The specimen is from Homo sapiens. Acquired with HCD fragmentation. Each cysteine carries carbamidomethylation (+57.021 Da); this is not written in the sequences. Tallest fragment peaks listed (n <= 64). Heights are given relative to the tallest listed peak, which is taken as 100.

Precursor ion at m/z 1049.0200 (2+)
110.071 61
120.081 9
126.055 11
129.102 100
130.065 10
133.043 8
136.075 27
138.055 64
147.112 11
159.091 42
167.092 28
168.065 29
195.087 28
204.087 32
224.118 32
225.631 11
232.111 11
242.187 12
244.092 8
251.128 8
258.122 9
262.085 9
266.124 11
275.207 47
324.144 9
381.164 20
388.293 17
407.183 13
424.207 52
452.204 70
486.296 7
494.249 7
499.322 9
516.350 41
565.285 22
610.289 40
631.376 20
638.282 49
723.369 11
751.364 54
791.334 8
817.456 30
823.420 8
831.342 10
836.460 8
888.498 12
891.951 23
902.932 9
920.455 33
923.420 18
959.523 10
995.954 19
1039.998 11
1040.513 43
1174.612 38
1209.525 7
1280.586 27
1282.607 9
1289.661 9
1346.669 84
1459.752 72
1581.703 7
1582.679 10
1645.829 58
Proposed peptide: WAGHWLGDNTAAWDQLKK (firm, 99%)
Mods: none; Elemental formula: C97H137N27O26; Calculated mass: 2096.0228 Da; Precursor error: +1.3 ppm; Share of listed intensity explained: 77%; Protein match: Maltase-glucoamylase (MGAM, O43451); Taxon: Homo sapiens; Precursor neutral mass: 2096.025 Da; Residues whose order the peaks leave open: W1-A2, N9-T10
Explained peaks: 129.102 -> y1-H2O+; 1346.669 -> y12+; 1459.752 -> y13+; 452.204 -> b4+; 110.071 -> immonium H; 1645.829 -> y14+; 751.364 -> b6+; 424.207 -> a4+; 638.282 -> b5+; 275.207 -> y2+; 1040.513 -> parent-NH3++; 159.091 -> immonium W; 516.350 -> y4+; 610.289 -> a5+; 1174.612 -> y10+; 920.455 -> y16++; 817.456 -> y6+; 195.087 -> int GH; 167.092 -> int GH-CO; 1280.586 -> b12+; 891.951 -> y15++; 631.376 -> y5+; 381.164 -> int GHW; 923.420 -> b8+; 388.293 -> y3+; 242.187 -> int LK; 888.498 -> y7+; 147.112 -> y1+; 723.369 -> a6+; 1039.998 -> parent-H2O++; 266.124 -> int AGH; 959.523 -> y8+; 258.122 -> b2+; 499.322 -> y4-NH3+; 324.144 -> int HW; 1289.661 -> y11+; 791.334 -> b14++; 244.092 -> int DQ; 823.420 -> y14++; 494.249 -> int GHWL; 1581.703 -> b14+; 1209.525 -> b11+